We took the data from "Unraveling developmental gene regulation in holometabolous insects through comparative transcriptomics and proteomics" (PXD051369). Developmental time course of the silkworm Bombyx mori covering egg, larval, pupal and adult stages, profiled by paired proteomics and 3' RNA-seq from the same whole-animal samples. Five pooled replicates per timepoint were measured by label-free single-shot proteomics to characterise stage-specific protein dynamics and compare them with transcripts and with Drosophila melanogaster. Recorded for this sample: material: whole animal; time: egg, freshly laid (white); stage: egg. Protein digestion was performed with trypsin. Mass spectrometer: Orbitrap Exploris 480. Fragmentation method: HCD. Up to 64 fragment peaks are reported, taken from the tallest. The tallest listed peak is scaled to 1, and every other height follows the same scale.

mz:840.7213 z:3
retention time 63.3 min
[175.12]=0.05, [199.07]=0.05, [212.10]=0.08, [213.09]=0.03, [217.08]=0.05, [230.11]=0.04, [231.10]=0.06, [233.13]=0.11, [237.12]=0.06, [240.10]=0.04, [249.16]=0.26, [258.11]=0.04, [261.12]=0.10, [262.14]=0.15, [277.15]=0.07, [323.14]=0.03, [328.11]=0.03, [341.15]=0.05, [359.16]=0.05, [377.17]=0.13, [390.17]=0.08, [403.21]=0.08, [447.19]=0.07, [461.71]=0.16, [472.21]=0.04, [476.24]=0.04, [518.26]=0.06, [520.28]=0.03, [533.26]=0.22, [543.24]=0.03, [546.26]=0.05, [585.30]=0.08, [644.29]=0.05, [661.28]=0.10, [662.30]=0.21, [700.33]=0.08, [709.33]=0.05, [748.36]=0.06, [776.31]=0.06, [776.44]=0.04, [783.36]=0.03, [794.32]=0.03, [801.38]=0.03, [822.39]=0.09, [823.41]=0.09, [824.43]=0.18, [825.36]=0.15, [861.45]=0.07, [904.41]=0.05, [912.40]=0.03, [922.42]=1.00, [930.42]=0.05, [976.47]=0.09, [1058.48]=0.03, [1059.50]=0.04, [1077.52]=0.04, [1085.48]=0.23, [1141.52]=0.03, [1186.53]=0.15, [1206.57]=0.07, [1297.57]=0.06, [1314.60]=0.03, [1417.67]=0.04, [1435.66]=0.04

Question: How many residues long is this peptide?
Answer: 22 amino acid residues.

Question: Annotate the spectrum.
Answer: y2 = 262.14, y3 = 377.17, y4 = 476.24, y5 = 533.26, y6 = 662.30, y7 = 825.36, y8 = 922.42, y8^2+ = 461.71, y9 = 1085.48, y9^2+ = 543.24, y10 = 1186.53, y11 = 1314.60, b2 = 277.15, b4 = 520.28, b7 = 748.36, b8 = 861.45, b9 = 976.47, b10 = 1077.52, b11 = 1206.57, b13 = 1435.66, y3-H2O = 359.16, y6-H2O = 644.29, y6-NH3^2+ = 323.14, y8-H2O = 904.41, y11-NH3 = 1297.57, b10-H2O = 1059.50, b13-H2O = 1417.67, b13-H2O^2+ = 709.33, a2 = 249.16, internal DT-H2O = 199.07, internal QT-H2O = 212.10, internal TE-H2O = 213.09, internal DT = 217.08, internal QT = 230.11, internal TE = 231.10, internal YP-CO = 233.13, internal EQ-H2O = 240.10, internal EQ = 258.11, internal YP = 261.12, internal PYE = 390.17, internal PYEG = 447.19, internal PYEGV = 546.26, internal PYEGVD = 661.28

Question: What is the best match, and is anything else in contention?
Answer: YIKDNGGIDTEQTYPYEGVDDK [99%]

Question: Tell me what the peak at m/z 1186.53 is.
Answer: Identity of m/z 1186.53: y10 - the last 10 residues (TYPYEGVDDK), charge 1+.

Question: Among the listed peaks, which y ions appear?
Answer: y2, y3, y4, y5, y6, y7, y8, y9, y10 and y11.

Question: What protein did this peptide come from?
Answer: Fibroinase (Q6T9Z7), residues 199 to 220.